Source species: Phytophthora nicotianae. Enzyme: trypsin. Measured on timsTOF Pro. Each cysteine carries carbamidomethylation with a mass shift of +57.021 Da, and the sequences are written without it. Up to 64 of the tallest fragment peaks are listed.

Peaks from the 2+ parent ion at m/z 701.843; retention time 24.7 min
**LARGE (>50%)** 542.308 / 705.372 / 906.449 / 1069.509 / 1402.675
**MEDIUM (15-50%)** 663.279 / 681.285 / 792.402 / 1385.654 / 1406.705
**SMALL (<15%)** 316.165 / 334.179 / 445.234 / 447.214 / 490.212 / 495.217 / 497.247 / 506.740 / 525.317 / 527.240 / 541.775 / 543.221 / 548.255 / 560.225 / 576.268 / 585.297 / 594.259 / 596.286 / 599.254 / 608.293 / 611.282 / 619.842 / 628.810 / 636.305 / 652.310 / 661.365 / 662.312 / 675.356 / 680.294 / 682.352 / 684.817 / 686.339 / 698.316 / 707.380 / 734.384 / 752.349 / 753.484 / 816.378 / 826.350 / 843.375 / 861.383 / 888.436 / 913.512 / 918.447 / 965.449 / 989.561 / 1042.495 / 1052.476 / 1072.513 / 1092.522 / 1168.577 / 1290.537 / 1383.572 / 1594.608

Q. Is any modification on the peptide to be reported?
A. No.

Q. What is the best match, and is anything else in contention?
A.
1. FSVYNSYPNVGR (confidence 0.99)

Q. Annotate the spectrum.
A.
* 316.17 = b(3)-H2O
* 334.18 = b(3)
* 497.25 = b(4)
* 542.31 = y(5)
* 594.26 = b(5)-NH3
* 611.28 = b(5)
* 680.29 = b(6)-H2O
* 681.29 = b(6)-NH3
* 698.32 = b(6)
* 705.37 = y(6)
* 792.40 = y(7)
* 843.38 = b(7)-H2O
* 861.38 = b(7)
* 888.44 = y(8)-H2O
* 906.45 = y(8)
* 1052.48 = y(9)-NH3
* 1069.51 = y(9)
* 1168.58 = y(10)
* 1402.68 = prec

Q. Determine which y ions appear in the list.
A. y5, y6, y7, y8, y9 and y10.